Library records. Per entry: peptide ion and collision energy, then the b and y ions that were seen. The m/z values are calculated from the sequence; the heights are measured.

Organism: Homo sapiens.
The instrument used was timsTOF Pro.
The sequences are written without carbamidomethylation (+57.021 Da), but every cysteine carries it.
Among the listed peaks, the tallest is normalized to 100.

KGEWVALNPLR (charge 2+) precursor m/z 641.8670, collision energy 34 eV
```
(315.166,64) = b3
(385.256,39) = y3
(499.299,27) = y4
(501.246,41) = b4
(600.314,23) = b5
(612.383,35) = y5
(671.351,35) = b6
(683.420,100) = y6
(782.488,58) = y7
(784.435,29) = b7
(898.478,26) = b8
(968.568,6) = y8
(1097.610,7) = y9
(1154.632,39) = y10
```

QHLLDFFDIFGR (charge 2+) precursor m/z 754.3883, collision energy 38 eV
```
(379.209,89) = y3
(492.293,32) = y4
(754.388,100) = y6
(1016.484,28) = y8
(1276.636,18) = b10
(1333.658,10) = b11
```

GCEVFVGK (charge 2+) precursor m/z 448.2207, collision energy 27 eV
```
(204.134,90) = y2
(303.203,47) = y3
(347.102,63) = b3
(450.271,100) = y4
(549.340,32) = y5
(678.382,81) = y6
```

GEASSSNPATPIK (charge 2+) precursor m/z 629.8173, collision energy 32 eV
```
(357.250,100) = y3
(458.297,48) = y4
(529.334,56) = y5
(626.387,58) = y6
(633.247,43) = b7
(740.430,50) = y7
(801.337,53) = b9
(827.462,87) = y8
(902.385,68) = b10
(914.494,39) = y9
(1001.526,64) = y10
(1072.563,62) = y11
```

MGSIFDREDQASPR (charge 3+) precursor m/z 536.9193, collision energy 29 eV
```
(276.101,31) = b3
(359.204,25) = y3
(468.716,10) = b8²⁺
(537.252,44) = y9²⁺
(558.299,30) = y5
(610.786,52) = y10²⁺
(667.328,68) = y11²⁺
(673.326,42) = y6
(710.844,42) = y12²⁺
(739.355,100) = y13²⁺
```

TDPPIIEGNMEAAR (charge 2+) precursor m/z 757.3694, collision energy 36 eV
```
(314.135,33) = b3
(411.187,95) = b4
(691.319,61) = y6
(748.341,52) = y7
(990.467,53) = y9
(1103.551,100) = y10
(1197.546,42) = b11
(1200.604,23) = y11
```

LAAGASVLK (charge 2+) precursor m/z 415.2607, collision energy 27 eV
```
(313.187,52) = b4
(359.265,94) = y3
(446.297,100) = y4
(517.334,54) = y5
(570.325,53) = b7
(574.356,20) = y6
(645.393,92) = y7
(716.430,47) = y8
```

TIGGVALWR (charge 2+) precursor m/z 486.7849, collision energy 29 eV
```
(474.282,20) = y3
(545.319,26) = y4
(612.372,16) = b7
(644.388,18) = y5
(701.409,28) = y6
(758.431,100) = y7
(871.515,12) = y8
```

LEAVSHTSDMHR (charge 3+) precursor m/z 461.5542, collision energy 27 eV
```
(243.134,18) = b2
(312.178,13) = y2
(314.171,11) = b3
(373.666,8) = y6²⁺
(442.196,19) = y7²⁺
(443.218,56) = y3
(485.712,43) = y8²⁺
(535.246,9) = y9²⁺
(536.242,10) = b10²⁺
(558.245,13) = y4
(570.764,23) = y10²⁺
(635.286,14) = y11²⁺
(645.277,66) = y5
(746.325,100) = y6
(883.384,44) = y7
(940.437,7) = b9
(970.416,39) = y8
(1069.484,6) = y9
(1071.478,6) = b10
(1140.521,5) = y10
```

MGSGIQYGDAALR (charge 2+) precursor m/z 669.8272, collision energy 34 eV
```
(276.101,43) = b3
(333.123,11) = b4
(430.277,60) = y4
(446.207,33) = b5
(574.265,51) = b6
(602.326,41) = y6
(765.389,100) = y7
(893.448,46) = y8
(1006.532,52) = y9
(1063.553,49) = y10
(1150.585,28) = y11
```

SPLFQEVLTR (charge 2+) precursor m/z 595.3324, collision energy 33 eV
```
(298.176,100) = b3
(389.251,67) = y3
(573.303,8) = b5
(617.362,47) = y5
(702.346,58) = b6
(745.420,45) = y6
(801.414,61) = b7
(892.489,67) = y7
(1005.573,62) = y8
```

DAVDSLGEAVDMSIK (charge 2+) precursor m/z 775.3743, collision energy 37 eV
```
(488.199,75) = b5
(593.296,64) = y5
(601.283,98) = b6
(692.365,46) = y6
(763.402,100) = y7
(787.347,72) = b8
(892.444,57) = y8
(949.466,69) = y9
(1062.550,87) = y10
(1264.609,40) = y12
```